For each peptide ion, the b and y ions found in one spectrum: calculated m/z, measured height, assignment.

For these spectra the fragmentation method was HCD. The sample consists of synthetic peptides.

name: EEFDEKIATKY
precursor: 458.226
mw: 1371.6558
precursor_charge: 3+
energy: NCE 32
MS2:
182.081 | 1.00 = y1
259.092 | 0.11 = b2
310.176 | 0.73 = y2
362.224 | 0.17 = y6^2
411.224 | 0.40 = y3
426.745 | 0.31 = y7^2
482.261 | 0.93 = y4
484.258 | 0.73 = y8^2
557.793 | 0.41 = y9^2
595.345 | 0.49 = y5
723.440 | 0.22 = y6
852.483 | 0.14 = y7
967.509 | 0.11 = y8

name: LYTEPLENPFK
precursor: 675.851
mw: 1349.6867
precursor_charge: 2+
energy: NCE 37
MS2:
147.113 | 0.11 = y1
277.155 | 0.44 = b2
294.181 | 0.15 = y2
378.202 | 0.14 = b3
391.234 | 0.66 = y3
422.732 | 0.22 = y7^2
505.277 | 0.36 = y4
507.245 | 0.01 = b4
634.320 | 0.21 = y5
747.404 | 0.12 = y6
844.456 | 1.00 = y7
973.499 | 0.08 = y8
1057.520 | 0.01 = b9
1074.547 | 0.24 = y9
1237.610 | 0.03 = y10

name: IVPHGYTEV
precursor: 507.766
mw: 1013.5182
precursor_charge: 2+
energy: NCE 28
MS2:
118.086 | 0.36 = y1
213.160 | 0.39 = b2
247.129 | 0.04 = y2
310.213 | 0.01 = b3
334.182 | 0.01 = b6^2
348.177 | 0.03 = y3
384.706 | 0.01 = b7^2
401.690 | 0.02 = y7^2
447.271 | 0.03 = b4
449.227 | 0.03 = b8^2
504.293 | 0.02 = b5
511.240 | 0.01 = y4
568.261 | 0.02 = y5
705.320 | 0.06 = y6
768.404 | 0.14 = b7
802.373 | 1.00 = y7
897.446 | 0.29 = b8
901.441 | 0.07 = y8

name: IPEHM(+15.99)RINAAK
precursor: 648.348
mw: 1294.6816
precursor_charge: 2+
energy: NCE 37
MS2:
147.113 | 0.77 = y1
211.144 | 0.27 = b2
218.150 | 0.25 = y2
289.187 | 0.22 = y3
403.230 | 0.19 = y4
478.758 | 0.32 = y8^2
504.258 | 0.18 = b8^2
539.777 | 0.25 = b9^2
591.806 | 1.00 = y10^2
672.415 | 0.21 = y6
780.382 | 0.17 = b6
1085.552 | 0.44 = y9

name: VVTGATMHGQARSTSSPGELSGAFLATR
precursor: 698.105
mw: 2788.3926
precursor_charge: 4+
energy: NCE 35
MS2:
175.119 | 0.31 = y1
199.144 | 0.36 = b2
276.167 | 0.11 = y2
300.192 | 0.04 = b3
304.182 | 0.03 = y5^2
347.204 | 0.40 = y3
357.213 | 0.03 = b4
460.288 | 0.46 = y4
529.298 | 0.06 = b6
607.356 | 0.60 = y5
660.339 | 0.03 = b7
678.393 | 0.22 = y6
699.351 | 0.04 = b14^2
735.415 | 0.80 = y7
742.867 | 0.02 = b15^2
747.383 | 0.02 = y15^2
777.378 | 0.17 = b24^3
786.383 | 0.13 = b16^2
797.397 | 0.06 = b8
822.447 | 1.00 = y8
854.419 | 0.07 = b9
863.420 | 0.21 = b18^2
864.426 | 0.13 = y26^3
904.469 | 0.03 = y18^2
927.942 | 0.53 = b19^2
935.531 | 0.13 = y9
982.477 | 0.03 = b10
984.484 | 0.04 = b20^2
997.008 | 0.09 = y20^2
1056.511 | 0.04 = b22^2
1064.573 | 0.02 = y10
1065.538 | 0.07 = y21^2
1121.595 | 0.04 = y11
1131.058 | 0.02 = y22^2
1296.648 | 0.03 = b13

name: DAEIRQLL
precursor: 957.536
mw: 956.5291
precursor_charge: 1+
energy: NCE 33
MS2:
132.102 | 0.03 = y1
187.071 | 0.12 = b2
316.114 | 0.48 = b3
373.245 | 0.04 = y3
429.198 | 0.12 = b4
529.346 | 0.13 = y4
585.299 | 0.39 = b5
642.430 | 0.83 = y5
713.358 | 0.12 = b6
771.472 | 0.03 = y6
826.442 | 0.10 = b7
842.509 | 1.00 = y7

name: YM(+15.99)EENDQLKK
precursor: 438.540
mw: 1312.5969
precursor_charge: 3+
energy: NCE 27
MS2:
147.113 | 0.33 = y1
258.679 | 0.09 = y4^2
275.208 | 0.19 = y2
311.106 | 0.24 = b2
316.192 | 0.07 = y5^2
373.214 | 0.09 = y6^2
388.292 | 0.23 = y3
437.735 | 0.12 = y7^2
440.149 | 0.12 = b3
502.256 | 0.66 = y8^2
516.350 | 0.15 = y4
569.191 | 0.10 = b4
575.774 | 1.00 = y9^2
584.253 | 0.02 = b9^2
631.377 | 0.12 = y5
683.234 | 0.08 = b5
745.420 | 0.18 = y6
798.261 | 0.09 = b6
874.463 | 0.11 = y7
926.320 | 0.03 = b7

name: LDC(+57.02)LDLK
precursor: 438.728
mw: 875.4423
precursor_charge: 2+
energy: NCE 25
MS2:
147.113 | 0.09 = y1
229.118 | 0.24 = b2
260.197 | 0.33 = y2
324.673 | 0.04 = y5^2
375.224 | 0.09 = y3
382.186 | 0.01 = y6^2
389.149 | 0.23 = b3
488.308 | 0.10 = y4
502.233 | 0.03 = b4
617.260 | 0.10 = b5
648.339 | 0.70 = y5
730.344 | 0.01 = b6
763.365 | 1.00 = y6

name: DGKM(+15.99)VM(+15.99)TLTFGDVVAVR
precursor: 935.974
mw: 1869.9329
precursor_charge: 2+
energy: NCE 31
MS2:
175.119 | 0.37 = y1
274.187 | 0.06 = y2
301.151 | 0.35 = b3
345.224 | 0.23 = y3
444.293 | 0.07 = y4
448.186 | 0.21 = b4
482.267 | 0.27 = y9^2
543.361 | 0.40 = y5
547.254 | 0.29 = b5
715.410 | 0.36 = y7
862.478 | 0.40 = y8
878.460 | 0.32 = y16^2
908.422 | 0.06 = b8
963.526 | 1.00 = y9
1076.610 | 0.42 = y10
1177.658 | 0.62 = y11
1324.693 | 0.33 = y12
1423.761 | 0.09 = y13

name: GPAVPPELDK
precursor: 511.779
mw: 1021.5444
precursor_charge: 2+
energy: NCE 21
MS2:
147.113 | 0.01 = y1
155.081 | 0.04 = b2
226.119 | 0.13 = b3
325.187 | 0.44 = b4
349.690 | 0.02 = y6^2
375.224 | 0.01 = y3
399.224 | 0.01 = y7^2
422.240 | 0.01 = b5
483.269 | 0.01 = y9^2
601.319 | 0.01 = y5
698.372 | 1.00 = y6
797.440 | 0.07 = y7
868.477 | 0.06 = y8

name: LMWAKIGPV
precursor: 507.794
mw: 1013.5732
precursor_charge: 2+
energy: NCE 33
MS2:
118.086 | 0.08 = y1
215.139 | 0.26 = y2
245.132 | 0.24 = b2
272.160 | 0.21 = y3
385.245 | 0.14 = y4
385.732 | 0.06 = y7^2
513.340 | 0.45 = y5
584.377 | 0.78 = y6
630.343 | 0.14 = b5
770.456 | 1.00 = y7
901.496 | 0.12 = y8

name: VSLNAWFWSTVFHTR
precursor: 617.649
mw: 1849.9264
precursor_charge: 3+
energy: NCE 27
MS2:
175.119 | 0.26 = y1
187.108 | 0.82 = b2
207.116 | 0.13 = y3^2
276.167 | 0.26 = y2
413.226 | 0.15 = y3
517.264 | 0.09 = y8^2
560.294 | 0.52 = y4
590.799 | 0.57 = y9^2
659.362 | 0.12 = y5
683.838 | 0.46 = y10^2
719.357 | 0.53 = y11^2
760.410 | 0.34 = y6
776.378 | 1.00 = y12^2
832.920 | 0.91 = y13^2
847.442 | 0.78 = y7
876.436 | 0.95 = y14^2
1033.521 | 0.73 = y8
1180.590 | 0.43 = y9

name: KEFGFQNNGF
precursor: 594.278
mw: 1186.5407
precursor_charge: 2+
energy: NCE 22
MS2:
166.086 | 0.67 = y1
223.108 | 0.78 = y2
258.145 | 0.18 = b2
337.151 | 0.20 = y3
369.184 | 0.03 = b6^2
405.213 | 0.59 = b3
426.206 | 0.05 = b7^2
451.194 | 0.31 = y4
462.235 | 0.22 = b4
483.227 | 0.31 = b8^2
511.738 | 1.00 = b9^2
579.252 | 0.44 = y5
609.303 | 0.98 = b5
726.321 | 0.06 = y6
737.362 | 0.65 = b6
783.342 | 0.11 = y7
851.405 | 0.29 = b7
930.410 | 0.18 = y8
965.448 | 0.41 = b8
1022.469 | 0.35 = b9
1059.453 | 0.01 = y9

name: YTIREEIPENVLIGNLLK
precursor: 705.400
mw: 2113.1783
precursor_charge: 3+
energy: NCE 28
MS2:
147.113 | 0.05 = y1
260.197 | 0.04 = y2
265.118 | 0.03 = b2
329.218 | 0.01 = y6^2
332.177 | 0.01 = b5^2
373.281 | 0.02 = y3
385.760 | 0.03 = y7^2
396.698 | 0.05 = b6^2
435.295 | 0.01 = y8^2
453.240 | 0.03 = b7^2
487.324 | 0.04 = y4
492.316 | 0.01 = y9^2
501.766 | 0.06 = b8^2
534.303 | 0.01 = b4
544.345 | 0.48 = y5
566.288 | 0.05 = b9^2
605.364 | 0.50 = y11^2
623.309 | 0.28 = b10^2
657.429 | 0.63 = y6
661.906 | 0.02 = y12^2
663.346 | 0.01 = b5
672.843 | 0.49 = b11^2
729.385 | 0.06 = b12^2
770.513 | 0.78 = y7
785.927 | 0.01 = b13^2
792.389 | 0.26 = b6
868.999 | 0.01 = y15^2
869.582 | 0.11 = y8
871.460 | 0.01 = b15^2
905.473 | 1.00 = b7
925.541 | 0.02 = y16^2
928.002 | 0.02 = b16^2
976.065 | 0.01 = y17^2
983.625 | 0.14 = y9
1112.667 | 0.05 = y10
1131.568 | 0.12 = b9
1209.720 | 0.09 = y11
1245.611 | 0.14 = b10
1344.679 | 0.06 = b11
1457.763 | 0.02 = b12